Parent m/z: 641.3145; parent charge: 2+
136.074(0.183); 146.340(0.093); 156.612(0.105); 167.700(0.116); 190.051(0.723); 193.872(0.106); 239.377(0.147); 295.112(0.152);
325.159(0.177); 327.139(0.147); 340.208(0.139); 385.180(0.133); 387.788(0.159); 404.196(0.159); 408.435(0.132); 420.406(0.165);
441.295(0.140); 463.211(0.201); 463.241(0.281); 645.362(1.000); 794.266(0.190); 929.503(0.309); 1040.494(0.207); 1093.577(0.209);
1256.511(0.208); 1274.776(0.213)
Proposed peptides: {"(ac)-M(ox)YNGIGLQTAR": "probable, 90%"}
Molecular formula: C54H88N16O18S
Theoretical neutral mass: 1280.6183 Da
Neutral mass: 1280.614 Da
Residues the ladder does not order: N3-I5, G6-R11
Fragment matches: 136.074 is Imm-Y, 190.051 is b1, 645.362 is y6, 929.503 is y9

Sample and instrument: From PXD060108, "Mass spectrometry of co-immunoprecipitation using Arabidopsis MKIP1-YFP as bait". The analysed material came from Arabidopsis thaliana. Experimental condition: strain: Col-0; extract: anti-YFP co-immunoprecipitate. Proteolysis: trypsin. The instrument in this experiment was Q Exactive. Charge deconvolution was applied to those fragments whose charge was readable.